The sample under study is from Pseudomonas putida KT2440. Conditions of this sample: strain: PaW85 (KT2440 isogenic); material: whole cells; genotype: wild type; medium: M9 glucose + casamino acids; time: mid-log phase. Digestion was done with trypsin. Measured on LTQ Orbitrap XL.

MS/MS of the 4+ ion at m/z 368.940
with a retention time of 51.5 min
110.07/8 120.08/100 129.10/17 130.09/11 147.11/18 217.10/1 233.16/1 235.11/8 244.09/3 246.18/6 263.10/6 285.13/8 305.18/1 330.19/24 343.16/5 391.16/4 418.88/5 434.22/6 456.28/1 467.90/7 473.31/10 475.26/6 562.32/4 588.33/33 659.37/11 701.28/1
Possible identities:
#1 AFHDETLPKESAK	99%
Mods: none
Theoretical neutral mass: 1471.7307 Da
Intensity explained: 72%
Backbone bonds with an ion: 8 of 12
Protein: Phosphomethylpyrimidine synthase (thiC, Q88DA5)
Position in protein: 557-569
Fragment ions:
110.07/8(H immonium) 120.08/100(F immonium) 129.10/17(y1-H2O) 130.09/11(y1-NH3) 147.11/18(y1) 217.10/1(n/a) 233.16/1(n/a) 235.11/8(n/a) 244.09/3(n/a) 246.18/6(n/a) 263.10/6(n/a) 285.13/8(internal FH) 305.18/1(y3) 330.19/24(y6²⁺) 343.16/5(n/a) 391.16/4(n/a) 418.88/5(y11³⁺) 434.22/6(y4) 456.28/1(n/a) 467.90/7(y12³⁺) 473.31/10(n/a) 475.26/6(n/a) 562.32/4(y5) 588.33/33(n/a) 659.37/11(y6) 701.28/1(b6)